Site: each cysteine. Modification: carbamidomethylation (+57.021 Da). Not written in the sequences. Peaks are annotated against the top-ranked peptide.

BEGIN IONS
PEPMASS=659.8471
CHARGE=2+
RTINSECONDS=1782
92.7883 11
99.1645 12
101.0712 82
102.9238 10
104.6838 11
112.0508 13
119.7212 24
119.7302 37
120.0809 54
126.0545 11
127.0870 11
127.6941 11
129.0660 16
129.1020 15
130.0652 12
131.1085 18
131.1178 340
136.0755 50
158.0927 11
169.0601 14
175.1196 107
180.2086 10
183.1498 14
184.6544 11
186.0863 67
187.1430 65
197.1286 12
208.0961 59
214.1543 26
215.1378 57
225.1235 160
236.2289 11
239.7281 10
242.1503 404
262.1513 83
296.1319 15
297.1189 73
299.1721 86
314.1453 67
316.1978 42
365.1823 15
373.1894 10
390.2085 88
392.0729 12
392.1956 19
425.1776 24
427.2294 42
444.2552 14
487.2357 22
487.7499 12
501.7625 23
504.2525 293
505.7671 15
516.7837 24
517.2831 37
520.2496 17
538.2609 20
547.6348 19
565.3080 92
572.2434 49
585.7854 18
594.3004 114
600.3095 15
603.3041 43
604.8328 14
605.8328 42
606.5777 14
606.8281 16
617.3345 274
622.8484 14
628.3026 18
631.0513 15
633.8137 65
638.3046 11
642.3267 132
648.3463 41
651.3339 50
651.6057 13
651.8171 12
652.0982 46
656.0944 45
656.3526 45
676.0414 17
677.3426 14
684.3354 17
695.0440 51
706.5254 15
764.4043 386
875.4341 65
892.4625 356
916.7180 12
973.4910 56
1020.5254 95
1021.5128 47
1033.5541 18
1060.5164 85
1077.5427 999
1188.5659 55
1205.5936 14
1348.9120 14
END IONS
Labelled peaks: 175.1196 y1; 262.1513 y2; 390.2085 y3; 504.2525 y4; 617.3345 y5; 764.4043 y6; 892.4625 y7; 1020.5254 y8; 1077.5427 y9; 1205.5936 y10; 603.3041 y10 2+; 242.1503 b2; 299.1721 b3; 427.2294 b4; 158.0927 y1-NH3; 600.3095 y5-NH3; 875.4341 y7-NH3; 501.7625 y8-H2O 2+; 1060.5164 y9-NH3; 1188.5659 y10-NH3; 594.3004 y10-H2O 2+; 225.1235 b2-NH3; 538.2609 b5-NH3; 214.1543 a2; 651.3339 prec-NH3 2+; 186.0863 internal QG; 314.1453 internal QGQ; 101.0712 Imm-Q; 120.0809 Imm-F
Candidate peptides: {"LQGQQFLNQSR": 0.99}
PTMs: none
Precursor mass error: +0.5 ppm
Bonds covered: 10 of 10
From protein: Nuclear receptor coactivator 3 (NCOA3, Q9Y6Q9)
Position in protein: 1178-1188
Species: Homo sapiens
Stretches of unproven order: none

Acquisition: Source species: Homo sapiens. enzyme=trypsin. Note that fragmentation was by HCD.